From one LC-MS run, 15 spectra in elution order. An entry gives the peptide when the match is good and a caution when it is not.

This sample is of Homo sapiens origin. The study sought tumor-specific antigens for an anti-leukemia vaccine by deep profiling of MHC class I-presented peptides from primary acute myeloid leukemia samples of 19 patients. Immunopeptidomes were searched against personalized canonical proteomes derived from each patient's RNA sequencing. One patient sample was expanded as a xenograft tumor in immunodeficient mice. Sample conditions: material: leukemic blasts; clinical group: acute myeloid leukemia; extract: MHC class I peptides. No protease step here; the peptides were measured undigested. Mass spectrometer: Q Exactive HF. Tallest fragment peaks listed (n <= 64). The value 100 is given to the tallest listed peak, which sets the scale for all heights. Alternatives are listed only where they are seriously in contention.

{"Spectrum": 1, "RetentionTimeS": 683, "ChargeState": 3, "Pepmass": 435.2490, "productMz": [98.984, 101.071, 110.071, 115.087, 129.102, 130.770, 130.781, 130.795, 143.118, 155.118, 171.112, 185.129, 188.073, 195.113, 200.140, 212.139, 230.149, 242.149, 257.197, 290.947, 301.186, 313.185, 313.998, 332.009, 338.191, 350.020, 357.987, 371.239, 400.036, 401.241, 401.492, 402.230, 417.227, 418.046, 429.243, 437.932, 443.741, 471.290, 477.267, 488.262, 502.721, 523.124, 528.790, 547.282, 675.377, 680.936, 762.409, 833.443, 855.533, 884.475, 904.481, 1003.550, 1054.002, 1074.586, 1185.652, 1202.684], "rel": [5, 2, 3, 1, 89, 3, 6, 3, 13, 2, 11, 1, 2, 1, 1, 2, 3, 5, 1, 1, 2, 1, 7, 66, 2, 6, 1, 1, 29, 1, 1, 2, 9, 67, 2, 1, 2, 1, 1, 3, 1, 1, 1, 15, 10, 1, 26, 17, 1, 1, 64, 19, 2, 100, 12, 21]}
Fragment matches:
* 1074.586 = y11
* 904.481 = y9
* 762.409 = y7
* 1202.684 = y12
* 1003.550 = y10
* 833.443 = y8
* 547.282 = y5
* 143.118 = int AV-28
* 1185.652 = y12-17
* 171.112 = int AV
* 675.377 = y6
* 417.227 = y8^2+
* 242.149 = int AVA
* 230.149 = b2
* 443.741 = y9-18^2+
* 212.139 = b2-18
* 429.243 = prec-18^3+
* 338.191 = y6^2+
* 301.186 = b3
* 528.790 = y11-18^2+
* 471.290 = b5
* 313.185 = int AVAA
* 200.140 = int KA
Top hit: TKAVAASKERSGV, 99%
PTMs: none
Molecular formula: C54H98N18O19
Backbone bonds with an ion: 8 of 12
Neutral mass: 1302.725 Da
Residues whose order the peaks leave open: E9-V13

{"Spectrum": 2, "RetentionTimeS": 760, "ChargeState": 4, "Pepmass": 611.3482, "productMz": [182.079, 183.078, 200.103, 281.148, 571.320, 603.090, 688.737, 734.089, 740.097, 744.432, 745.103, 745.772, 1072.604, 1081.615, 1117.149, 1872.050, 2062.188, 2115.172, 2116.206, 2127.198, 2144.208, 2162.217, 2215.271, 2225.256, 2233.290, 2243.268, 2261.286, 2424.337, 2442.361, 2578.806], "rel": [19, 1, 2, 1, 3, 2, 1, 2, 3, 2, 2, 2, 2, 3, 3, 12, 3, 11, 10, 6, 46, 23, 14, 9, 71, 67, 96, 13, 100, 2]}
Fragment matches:
* 2442.361 = prec
* 2261.286 = b19
* 2233.290 = a19
* 2243.268 = y18
* 2144.208 = b18-18
* 2162.217 = b18
* 182.079 = y1
* 1872.050 = y15
* 2115.172 = y17
* 2225.256 = y18-18
* 571.320 = b5
* 1081.615 = b18^2+
* 200.103 = b2
* 1072.604 = b18-18^2+
* 281.148 = y2
* 183.078 = b2-17
Top hit: AQKKDGKKRKRSRKESYSVY, 90%
PTMs: none
Molecular formula: C105H180N36O31
Backbone bonds with an ion: 5 of 19
Neutral mass: 2441.364 Da
Residues whose order the peaks leave open: A1-Q2, K4-D5, G6-S18

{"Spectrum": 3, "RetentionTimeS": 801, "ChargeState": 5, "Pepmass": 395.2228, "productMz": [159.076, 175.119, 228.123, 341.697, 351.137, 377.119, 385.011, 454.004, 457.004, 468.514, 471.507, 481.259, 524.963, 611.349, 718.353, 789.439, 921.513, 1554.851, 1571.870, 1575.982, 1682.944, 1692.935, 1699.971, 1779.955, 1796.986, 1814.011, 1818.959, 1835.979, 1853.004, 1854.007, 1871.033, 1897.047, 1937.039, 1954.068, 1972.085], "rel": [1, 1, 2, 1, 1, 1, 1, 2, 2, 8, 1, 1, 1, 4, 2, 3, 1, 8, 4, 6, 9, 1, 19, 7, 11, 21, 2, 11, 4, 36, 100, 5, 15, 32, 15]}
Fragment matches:
* 1871.033 = y14
* 1854.007 = y14-17
* 1814.011 = y13
* 1699.971 = y12
* 1972.085 = prec
* 1796.986 = y13-17
* 1682.944 = y12-17
* 1554.851 = y11-17
* 1779.955 = b14-18
* 1571.870 = y11
* 175.119 = y1
* 159.076 = b2
Top hit: TGNKIRYNSKRRHWR, 90%
PTMs: none
Molecular formula: C85H138N34O21
Backbone bonds with an ion: 5 of 14
From protein: Large ribosomal subunit protein eL39 (RPL39, P62891)
Protein's organism: Homo sapiens
Neutral mass: 1971.078 Da
Residues whose order the peaks leave open: I5-W14

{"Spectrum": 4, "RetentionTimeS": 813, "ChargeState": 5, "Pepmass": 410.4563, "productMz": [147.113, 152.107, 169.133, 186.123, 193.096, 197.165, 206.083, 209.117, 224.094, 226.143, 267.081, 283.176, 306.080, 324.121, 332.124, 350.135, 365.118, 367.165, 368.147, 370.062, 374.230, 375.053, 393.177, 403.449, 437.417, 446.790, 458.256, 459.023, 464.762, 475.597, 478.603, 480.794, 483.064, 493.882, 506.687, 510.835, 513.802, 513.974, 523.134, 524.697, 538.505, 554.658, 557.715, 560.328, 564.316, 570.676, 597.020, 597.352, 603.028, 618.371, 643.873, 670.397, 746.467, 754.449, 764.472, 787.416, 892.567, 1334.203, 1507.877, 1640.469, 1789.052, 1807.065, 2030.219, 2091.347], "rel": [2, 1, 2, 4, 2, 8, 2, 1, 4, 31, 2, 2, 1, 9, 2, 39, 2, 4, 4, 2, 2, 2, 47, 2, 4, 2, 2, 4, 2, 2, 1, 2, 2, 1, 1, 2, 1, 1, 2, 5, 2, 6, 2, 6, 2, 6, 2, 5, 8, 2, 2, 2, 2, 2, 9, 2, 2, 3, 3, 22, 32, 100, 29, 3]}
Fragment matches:
* 1807.065 = y16
* 1789.052 = y16-18
* 764.472 = y6
* 603.028 = y16^3+
* 570.676 = y15^3+
* 1507.877 = y13-17
* 446.790 = y7^2+
* 670.397 = y11^2+
* 754.449 = y13-17^2+
* 374.230 = y6-17^2+
* 147.113 = y1
* 746.467 = y6-18
* 283.176 = int PGK
* 510.835 = y8^2+
* 618.371 = y10-17^2+
* 892.567 = y7
Top hit: KLPGKGKSTMKKSFRVKK, 90%
PTMs: none
Molecular formula: C92H166N28O22S
Backbone bonds with an ion: 7 of 17
From protein: Heterochromatin protein 1-binding protein 3 (HP1BP3, Q5SSJ5)
Protein's organism: Homo sapiens
Neutral mass: 2047.245 Da
Residues whose order the peaks leave open: K1-L2, G4-K7, S8-M10, S13-K17

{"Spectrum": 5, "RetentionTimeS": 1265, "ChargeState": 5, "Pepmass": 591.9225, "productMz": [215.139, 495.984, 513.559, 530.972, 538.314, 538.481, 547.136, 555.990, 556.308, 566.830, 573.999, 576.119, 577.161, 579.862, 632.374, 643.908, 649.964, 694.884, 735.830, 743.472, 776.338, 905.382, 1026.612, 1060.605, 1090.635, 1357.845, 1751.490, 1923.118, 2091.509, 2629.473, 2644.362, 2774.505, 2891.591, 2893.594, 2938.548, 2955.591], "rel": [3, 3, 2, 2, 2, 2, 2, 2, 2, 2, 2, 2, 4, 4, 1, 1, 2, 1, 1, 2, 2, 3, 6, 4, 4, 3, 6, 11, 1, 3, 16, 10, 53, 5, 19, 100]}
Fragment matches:
* 2955.591 = prec
* 1923.118 = b15
* 2774.505 = b21
* 1090.635 = b17^2+
* 579.862 = b9^2+
* 495.984 = b12^3+
* 1357.845 = b11
* 905.382 = y6
* 743.472 = b12^2+
* 776.338 = y5
* 643.908 = b10^2+
* 735.830 = y10^2+
Top hit: KARRKLIYEKAKHYHKEYRQM[Oxidation]Y, 90%
PTMs: oxidation on M21
Molecular formula: C134H211N41O33S
Backbone bonds with an ion: 8 of 21
From protein: Large ribosomal subunit protein uL30 (RPL7, P18124)
Protein's organism: Homo sapiens
Neutral mass: 2954.576 Da
Residues whose order the peaks leave open: K1-E9, H13-H15, Y18-M21

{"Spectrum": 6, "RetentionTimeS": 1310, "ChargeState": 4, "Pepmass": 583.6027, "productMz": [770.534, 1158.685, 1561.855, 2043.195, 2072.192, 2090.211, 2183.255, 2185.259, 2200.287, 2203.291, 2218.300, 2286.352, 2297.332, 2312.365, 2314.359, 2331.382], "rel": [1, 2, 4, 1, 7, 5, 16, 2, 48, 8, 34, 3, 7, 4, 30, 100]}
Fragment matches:
* 2331.382 = prec
* 2200.287 = b17
* 2183.255 = b17-17
* 2203.291 = y17
* 2072.192 = b16
* 1561.855 = y12
* 2185.259 = y17-18
* 770.534 = b6
Top hit: KKRTKKFIRHQSDRYVKI, 60%
Neutral mass: 2330.382 Da

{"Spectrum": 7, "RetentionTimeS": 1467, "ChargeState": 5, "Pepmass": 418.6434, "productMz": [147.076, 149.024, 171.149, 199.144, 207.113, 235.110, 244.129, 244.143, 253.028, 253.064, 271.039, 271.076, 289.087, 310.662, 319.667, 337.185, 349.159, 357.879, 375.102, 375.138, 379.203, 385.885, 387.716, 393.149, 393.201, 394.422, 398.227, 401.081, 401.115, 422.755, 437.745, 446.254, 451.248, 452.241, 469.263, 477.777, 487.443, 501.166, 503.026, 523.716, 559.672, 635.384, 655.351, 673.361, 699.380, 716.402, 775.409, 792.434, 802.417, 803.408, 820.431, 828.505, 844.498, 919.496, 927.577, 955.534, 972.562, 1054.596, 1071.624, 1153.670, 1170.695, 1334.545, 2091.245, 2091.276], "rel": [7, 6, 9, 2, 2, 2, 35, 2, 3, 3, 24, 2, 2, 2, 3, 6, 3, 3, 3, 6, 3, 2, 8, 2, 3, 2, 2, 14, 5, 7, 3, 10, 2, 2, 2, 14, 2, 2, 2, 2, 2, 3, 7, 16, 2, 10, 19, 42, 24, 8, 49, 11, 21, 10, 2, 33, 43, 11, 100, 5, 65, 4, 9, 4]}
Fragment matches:
* 1071.624 = y9
* 1170.695 = y10
* 820.431 = b9
* 972.562 = y8
* 792.434 = a9
* 244.129 = y2
* 955.534 = y8-17
* 802.417 = b9-18
* 844.498 = y7
* 673.361 = b8
* 477.777 = y8-18^2+
* 1054.596 = y9-17
* 919.496 = b10
* 716.402 = y6
* 171.149 = int VV-28
* 803.408 = b9-17
* 147.076 = y1
* 655.351 = b8-18
* 422.755 = y7^2+
* 337.185 = b8^2+
* 1153.670 = y10-17
* 357.879 = y9^3+
* 635.384 = y11^2+
* 207.113 = int SF-28
* 451.248 = b10-18^2+
* 699.380 = y6-17
* 199.144 = int VV
* 235.110 = int SF
Top hit: KGKGASGSFVVVQKSRKTPQ, 90%
PTMs: none
Molecular formula: C91H157N29O27
Backbone bonds with an ion: 9 of 19
From protein: Heterochromatin protein 1-binding protein 3 (HP1BP3, Q5SSJ5)
Protein's organism: Homo sapiens
Neutral mass: 2088.181 Da
Residues whose order the peaks leave open: K1-S8, S15-T18

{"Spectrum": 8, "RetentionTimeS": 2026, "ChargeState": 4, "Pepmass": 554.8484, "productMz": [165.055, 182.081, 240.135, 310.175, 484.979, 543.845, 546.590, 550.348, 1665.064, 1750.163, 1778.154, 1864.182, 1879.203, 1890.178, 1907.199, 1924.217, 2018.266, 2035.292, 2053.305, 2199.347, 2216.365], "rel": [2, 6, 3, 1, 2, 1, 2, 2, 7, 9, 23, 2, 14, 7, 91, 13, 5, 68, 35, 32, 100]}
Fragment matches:
* 2216.365 = prec
* 1907.199 = b17
* 2035.292 = b18
* 1778.154 = b16
* 1879.203 = a17
* 1750.163 = a16
* 1890.178 = b17-17
* 1665.064 = b15
* 182.081 = y1
* 2018.266 = b18-17
* 550.348 = prec-18^4+
* 484.979 = b13^3+
* 310.175 = y2
Top hit: GRVRTKTVKKAARVIIEKY, 90%
PTMs: none
Molecular formula: C99H178N32O25
Backbone bonds with an ion: 5 of 18
From protein: Small ribosomal subunit protein eS17 (RPS17, P08708)
Protein's organism: Homo sapiens
Neutral mass: 2215.364 Da
Residues whose order the peaks leave open: G1-R13, V14-I15

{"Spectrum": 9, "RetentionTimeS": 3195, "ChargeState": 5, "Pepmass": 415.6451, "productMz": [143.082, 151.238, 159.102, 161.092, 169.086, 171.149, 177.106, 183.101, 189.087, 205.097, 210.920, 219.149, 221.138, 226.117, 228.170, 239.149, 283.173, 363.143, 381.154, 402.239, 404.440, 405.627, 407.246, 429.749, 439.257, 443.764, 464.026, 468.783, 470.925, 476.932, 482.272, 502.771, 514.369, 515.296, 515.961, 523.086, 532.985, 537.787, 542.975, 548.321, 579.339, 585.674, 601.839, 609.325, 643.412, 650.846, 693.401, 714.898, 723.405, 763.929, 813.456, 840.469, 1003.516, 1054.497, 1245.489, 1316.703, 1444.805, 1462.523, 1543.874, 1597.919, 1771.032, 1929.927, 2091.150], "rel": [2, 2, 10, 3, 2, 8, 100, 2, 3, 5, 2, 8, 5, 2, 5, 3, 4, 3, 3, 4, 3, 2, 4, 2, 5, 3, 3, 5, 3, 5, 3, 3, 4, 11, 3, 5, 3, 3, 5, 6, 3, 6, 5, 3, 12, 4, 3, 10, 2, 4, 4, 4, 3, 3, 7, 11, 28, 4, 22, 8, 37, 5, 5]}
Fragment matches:
* 1771.032 = y14
* 1444.805 = y11
* 1543.874 = y12
* 1316.703 = y10
* 515.296 = y12^3+
* 548.321 = y13^3+
* 205.097 = b2
* 601.839 = y9^2+
* 763.929 = y12-17^2+
* 813.456 = y13-17^2+
* 840.469 = y6
* 537.787 = y8^2+
* 482.272 = y11^3+
* 693.401 = y5
Top hit: GFVKVVKNKAYFKRYQV, 99%
PTMs: none
Molecular formula: C100H156N26O22
Backbone bonds with an ion: 10 of 16
From protein: Large ribosomal subunit protein uL18 (RPL5, P46777)
Protein's organism: Homo sapiens
Neutral mass: 2073.189 Da
Residues whose order the peaks leave open: G1-F2, A10-Y11, K13-V17

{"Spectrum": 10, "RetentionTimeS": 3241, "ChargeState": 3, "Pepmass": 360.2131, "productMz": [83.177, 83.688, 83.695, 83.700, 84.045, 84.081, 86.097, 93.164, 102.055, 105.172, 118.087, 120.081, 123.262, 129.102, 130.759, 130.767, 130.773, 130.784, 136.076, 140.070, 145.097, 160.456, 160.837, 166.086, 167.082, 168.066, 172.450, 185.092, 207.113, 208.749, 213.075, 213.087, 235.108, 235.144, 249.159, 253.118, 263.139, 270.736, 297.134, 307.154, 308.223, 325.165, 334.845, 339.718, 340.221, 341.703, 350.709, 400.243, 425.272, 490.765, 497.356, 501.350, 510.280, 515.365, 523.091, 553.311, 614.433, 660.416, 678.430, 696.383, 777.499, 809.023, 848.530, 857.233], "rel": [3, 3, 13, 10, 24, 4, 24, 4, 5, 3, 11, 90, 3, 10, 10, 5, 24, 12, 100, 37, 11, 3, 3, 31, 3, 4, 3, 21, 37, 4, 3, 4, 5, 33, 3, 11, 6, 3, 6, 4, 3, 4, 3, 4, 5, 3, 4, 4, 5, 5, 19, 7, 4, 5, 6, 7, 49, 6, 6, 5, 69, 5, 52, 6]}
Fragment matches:
* 136.076 = imm Y
* 777.499 = y6
* 848.530 = y7
* 614.433 = y5
* 84.045 = imm E-18
* 86.097 = imm L/I
* 497.356 = int IRVK
* 118.087 = y1
* 501.350 = y4
* 102.055 = a1
* 213.087 = b2-18
* 84.081 = imm K-17
Top hit: ETAYIRVKV, 99%
PTMs: none
Molecular formula: C49H83N13O14
Backbone bonds with an ion: 5 of 8
From protein: Serine/arginine-rich splicing factor 1 (SRSF1, Q07955)
Protein's organism: Homo sapiens
Neutral mass: 1077.617 Da
Residues whose order the peaks leave open: E1-T2, R6-K8

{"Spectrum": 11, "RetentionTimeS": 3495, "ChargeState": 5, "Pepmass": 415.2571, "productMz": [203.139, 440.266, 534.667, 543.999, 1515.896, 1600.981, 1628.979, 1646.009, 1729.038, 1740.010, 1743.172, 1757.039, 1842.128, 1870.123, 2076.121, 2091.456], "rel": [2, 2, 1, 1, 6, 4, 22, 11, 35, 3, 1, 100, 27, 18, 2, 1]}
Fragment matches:
* 1757.039 = b14
* 1729.038 = a14
* 1842.128 = a15
* 1628.979 = b13
* 1870.123 = b15
* 1515.896 = b12
* 1600.981 = a13
* 1740.010 = b14-17
* 203.139 = y2
Top hit: RDNKKTRIIPRHLQLAI, 90%
PTMs: none
Molecular formula: C91H162N32O23
Backbone bonds with an ion: 4 of 16
Neutral mass: 2071.249 Da
Residues whose order the peaks leave open: R1-H12, A16-I17

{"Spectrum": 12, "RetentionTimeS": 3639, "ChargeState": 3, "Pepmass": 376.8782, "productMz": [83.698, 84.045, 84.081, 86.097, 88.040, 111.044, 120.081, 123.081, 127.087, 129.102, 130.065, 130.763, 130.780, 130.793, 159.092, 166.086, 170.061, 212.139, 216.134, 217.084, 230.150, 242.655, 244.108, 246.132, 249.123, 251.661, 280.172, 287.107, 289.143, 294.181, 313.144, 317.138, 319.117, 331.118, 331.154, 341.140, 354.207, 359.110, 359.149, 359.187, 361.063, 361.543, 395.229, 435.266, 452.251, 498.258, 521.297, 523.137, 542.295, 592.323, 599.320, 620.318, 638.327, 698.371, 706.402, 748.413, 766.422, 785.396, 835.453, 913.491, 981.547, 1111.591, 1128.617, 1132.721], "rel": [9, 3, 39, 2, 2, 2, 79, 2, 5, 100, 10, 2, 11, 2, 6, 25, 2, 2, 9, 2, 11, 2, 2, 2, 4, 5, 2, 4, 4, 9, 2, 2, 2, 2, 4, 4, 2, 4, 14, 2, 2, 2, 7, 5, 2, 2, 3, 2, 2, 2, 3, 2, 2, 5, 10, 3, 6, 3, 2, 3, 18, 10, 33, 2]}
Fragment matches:
* 120.081 = imm F
* 84.081 = imm K-17
* 1128.617 = prec
* 166.086 = y1
* 294.181 = y2
* 216.134 = b2
* 395.229 = y3
* 159.092 = imm W
* 913.491 = y7
* 599.320 = y5
* 785.396 = y6
* 521.297 = y8^2+
* 542.295 = y4
* 835.453 = b7
* 359.187 = b6-17^2+
Top hit: SKKWGFTKF, 99%
PTMs: none
Molecular formula: C56H81N13O12
Backbone bonds with an ion: 8 of 8
Neutral mass: 1127.613 Da
Residues whose order the peaks leave open: none

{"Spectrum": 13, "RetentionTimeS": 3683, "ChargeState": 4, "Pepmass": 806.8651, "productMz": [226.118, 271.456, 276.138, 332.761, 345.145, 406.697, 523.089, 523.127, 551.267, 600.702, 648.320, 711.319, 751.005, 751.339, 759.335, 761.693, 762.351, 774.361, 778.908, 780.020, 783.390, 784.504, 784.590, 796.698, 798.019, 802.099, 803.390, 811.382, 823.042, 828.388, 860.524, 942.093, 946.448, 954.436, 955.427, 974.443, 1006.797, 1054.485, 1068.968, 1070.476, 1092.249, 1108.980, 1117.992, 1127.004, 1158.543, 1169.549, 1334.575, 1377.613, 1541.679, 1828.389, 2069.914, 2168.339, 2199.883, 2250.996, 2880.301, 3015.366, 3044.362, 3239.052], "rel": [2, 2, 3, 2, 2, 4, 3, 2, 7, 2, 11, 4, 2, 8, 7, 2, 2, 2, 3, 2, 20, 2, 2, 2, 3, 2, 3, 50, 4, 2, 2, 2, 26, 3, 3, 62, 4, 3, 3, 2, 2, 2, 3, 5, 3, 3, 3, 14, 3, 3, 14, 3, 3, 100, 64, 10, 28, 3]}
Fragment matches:
* 2250.996 = y18
* 2880.301 = b23
* 974.443 = b7
* 811.382 = b6
* 946.448 = a7
* 783.390 = a6
* 1377.613 = y11
* 648.320 = b5
* 551.267 = b4
* 759.335 = y6
* 711.319 = int PQQYGH
* 276.138 = b4^2+
* 1068.968 = y17-17^2+
* 751.005 = y18^3+
* 774.361 = b12^2+
* 345.145 = y2
* 226.118 = int PQ
Top hit: HRQEPYYPQQYGHYGYNQRPPYGYY, 90%
PTMs: none
Molecular formula: C151H194N40O41
Backbone bonds with an ion: 8 of 24
Neutral mass: 3223.431 Da
Residues whose order the peaks leave open: H1-E4, P8-G12, H13-Y14, G15-R19, P20-G23

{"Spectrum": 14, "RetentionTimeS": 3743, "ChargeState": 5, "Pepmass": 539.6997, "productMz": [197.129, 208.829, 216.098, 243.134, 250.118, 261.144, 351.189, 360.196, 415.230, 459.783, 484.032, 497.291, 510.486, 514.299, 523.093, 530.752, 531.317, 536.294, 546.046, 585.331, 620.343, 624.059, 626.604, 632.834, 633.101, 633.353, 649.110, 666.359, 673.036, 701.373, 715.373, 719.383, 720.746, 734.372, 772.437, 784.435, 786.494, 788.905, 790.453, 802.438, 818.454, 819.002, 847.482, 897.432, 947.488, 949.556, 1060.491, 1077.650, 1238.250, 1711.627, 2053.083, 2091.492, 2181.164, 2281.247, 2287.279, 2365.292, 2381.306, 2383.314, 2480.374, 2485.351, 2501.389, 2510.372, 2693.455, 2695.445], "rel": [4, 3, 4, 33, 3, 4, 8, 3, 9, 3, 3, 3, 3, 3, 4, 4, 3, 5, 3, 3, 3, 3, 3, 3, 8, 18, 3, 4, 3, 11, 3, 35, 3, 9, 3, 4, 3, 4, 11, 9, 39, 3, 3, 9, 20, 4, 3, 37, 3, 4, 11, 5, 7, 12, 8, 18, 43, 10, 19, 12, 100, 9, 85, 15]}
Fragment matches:
* 2365.292 = b20-17
* 2053.083 = y16
* 897.432 = y7
* 734.372 = y6
* 415.230 = b4
* 2181.164 = y17
* 536.294 = prec-17^5+
* 788.905 = y12^2+
* 784.435 = y19^3+
* 216.098 = b2
* 530.752 = y8^2+
* 1060.491 = y8
* 514.299 = b5
* 715.373 = y11^2+
Top hit: TNKAVKGKYKFLQKYYHRGAFF, 90%
PTMs: none
Molecular formula: C130H192N34O29
Backbone bonds with an ion: 10 of 21
From protein: Microfibrillar-associated protein 1 (MFAP1, P55081)
Protein's organism: Homo sapiens
Neutral mass: 2693.462 Da
Residues whose order the peaks leave open: T1-N2, G7-K10, L12-K14, H17-F22

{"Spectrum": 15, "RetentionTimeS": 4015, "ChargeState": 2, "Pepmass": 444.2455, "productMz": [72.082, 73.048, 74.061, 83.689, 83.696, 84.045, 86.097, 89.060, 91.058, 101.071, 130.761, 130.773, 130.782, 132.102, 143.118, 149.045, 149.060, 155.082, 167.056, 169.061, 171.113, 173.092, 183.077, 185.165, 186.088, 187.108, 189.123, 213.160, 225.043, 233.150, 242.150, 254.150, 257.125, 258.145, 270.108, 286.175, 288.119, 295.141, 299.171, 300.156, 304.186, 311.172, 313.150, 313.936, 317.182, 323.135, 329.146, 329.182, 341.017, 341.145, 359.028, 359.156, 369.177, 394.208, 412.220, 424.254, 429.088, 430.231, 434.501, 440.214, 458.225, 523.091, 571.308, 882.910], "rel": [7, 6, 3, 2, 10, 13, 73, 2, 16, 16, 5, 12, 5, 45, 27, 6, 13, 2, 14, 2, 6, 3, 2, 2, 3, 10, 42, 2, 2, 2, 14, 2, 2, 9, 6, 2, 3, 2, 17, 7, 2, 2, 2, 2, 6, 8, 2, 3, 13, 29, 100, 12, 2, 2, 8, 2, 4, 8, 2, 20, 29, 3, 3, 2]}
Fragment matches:
* 86.097 = imm L/I
* 132.102 = y1
* 189.123 = y2
* 458.225 = b5
* 341.145 = b4-18
* 440.214 = b5-18
* 299.171 = y3-18
* 101.071 = imm Q
* 242.150 = int IQ
* 84.045 = imm E-18
* 359.156 = b4
* 258.145 = int SAV
* 430.231 = a5
* 72.082 = imm V
* 300.156 = y3-17
* 171.113 = y2-18
* 270.108 = b3-18
* 317.182 = y3
* 329.182 = int ASAV
* 173.092 = a2
* 288.119 = b3
* 571.308 = b6
* 186.088 = int QG
* 183.077 = b2-18
* 185.165 = int VI-28
* 213.160 = int VI
Top hit: EASAVIQGL, 99%
PTMs: none
Molecular formula: C38H66N10O14
Backbone bonds with an ion: 6 of 8
From protein: WD repeat-containing protein 75 (WDR75, Q8IWA0)
Protein's organism: Homo sapiens
Neutral mass: 886.476 Da
Residues whose order the peaks leave open: E1-S3